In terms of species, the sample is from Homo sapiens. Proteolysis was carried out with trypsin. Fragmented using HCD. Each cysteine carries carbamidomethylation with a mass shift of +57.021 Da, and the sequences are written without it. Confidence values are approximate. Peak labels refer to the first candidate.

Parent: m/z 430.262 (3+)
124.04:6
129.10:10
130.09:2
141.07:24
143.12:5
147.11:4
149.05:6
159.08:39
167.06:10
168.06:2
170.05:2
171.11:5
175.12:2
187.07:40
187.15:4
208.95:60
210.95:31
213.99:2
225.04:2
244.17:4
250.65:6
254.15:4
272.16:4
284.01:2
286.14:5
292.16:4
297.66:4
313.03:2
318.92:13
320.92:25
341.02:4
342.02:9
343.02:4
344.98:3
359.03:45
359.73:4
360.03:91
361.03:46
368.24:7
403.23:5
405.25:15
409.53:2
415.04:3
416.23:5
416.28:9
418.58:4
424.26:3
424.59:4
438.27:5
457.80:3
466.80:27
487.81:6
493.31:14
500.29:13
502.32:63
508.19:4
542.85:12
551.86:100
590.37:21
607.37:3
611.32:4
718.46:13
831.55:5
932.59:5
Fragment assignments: {"147.11": "y_1 +K", "590.37": "y_5", "718.46": "y_6 +K", "359.73": "y_6++", "831.55": "y_7 +L", "416.28": "y_7++", "932.59": "y_8 +T", "466.80": "y_8++", "502.32": "y_9++ +A", "551.86": "y_10++ +V", "368.24": "y_10+++", "187.07": "b_2 +GE", "286.14": "b_3 +V", "129.10": "y_1-H2O", "130.09": "y_1-NH3", "457.80": "y_8-H2O++", "493.31": "y_9-H2O++", "542.85": "y_10-H2O++", "607.37": "y_11-H2O++", "159.08": "a_2", "424.26": "precursor-H2O+++", "143.12": "int. VA-CO", "171.11": "int. VA", "254.15": "int. VAT-H2O", "272.16": "int. VAT", "424.59": "precursor-H2O+++ isotope"}
Candidate: GEVATLKSRVTK
Certainty: secure, 99%
PTMs: none | Elemental formula: C55H101N17O18 | Cleavages seen: 7 of 11 | Organism: Homo sapiens | Stretches of unproven order: G1-E2, S8-T11